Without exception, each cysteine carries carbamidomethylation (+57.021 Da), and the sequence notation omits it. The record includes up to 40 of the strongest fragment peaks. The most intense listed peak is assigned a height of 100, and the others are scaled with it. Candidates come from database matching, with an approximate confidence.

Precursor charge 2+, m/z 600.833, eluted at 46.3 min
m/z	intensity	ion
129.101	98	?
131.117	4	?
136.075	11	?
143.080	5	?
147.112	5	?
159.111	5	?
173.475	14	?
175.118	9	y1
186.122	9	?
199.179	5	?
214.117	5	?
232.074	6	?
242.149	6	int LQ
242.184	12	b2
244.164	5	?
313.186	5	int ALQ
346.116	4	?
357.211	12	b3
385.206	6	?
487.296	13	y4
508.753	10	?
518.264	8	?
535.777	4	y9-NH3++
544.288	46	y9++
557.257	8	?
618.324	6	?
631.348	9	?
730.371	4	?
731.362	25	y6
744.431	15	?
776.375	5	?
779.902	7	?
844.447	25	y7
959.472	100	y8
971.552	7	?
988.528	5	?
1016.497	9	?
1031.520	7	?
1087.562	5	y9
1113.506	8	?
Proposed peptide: IKDLEDALQR (99%)
Calculated monoisotopic mass: 1199.6510 Da
Matched intensity: 47%
Backbone bonds with an ion: 6 of 9
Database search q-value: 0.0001
Order not fixed by the main ion series: E5-D6, A7-Q9

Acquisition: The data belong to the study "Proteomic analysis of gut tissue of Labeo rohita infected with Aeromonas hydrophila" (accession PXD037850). The biological material was derived from Labeo rohita. Conditions of this sample: material: intestine tissue; treatment: vehicle (PBS injection); time: 48 hours post infection. Digestion protease: trypsin. Mass spectrometer Orbitrap Fusion, fragmentation HCD.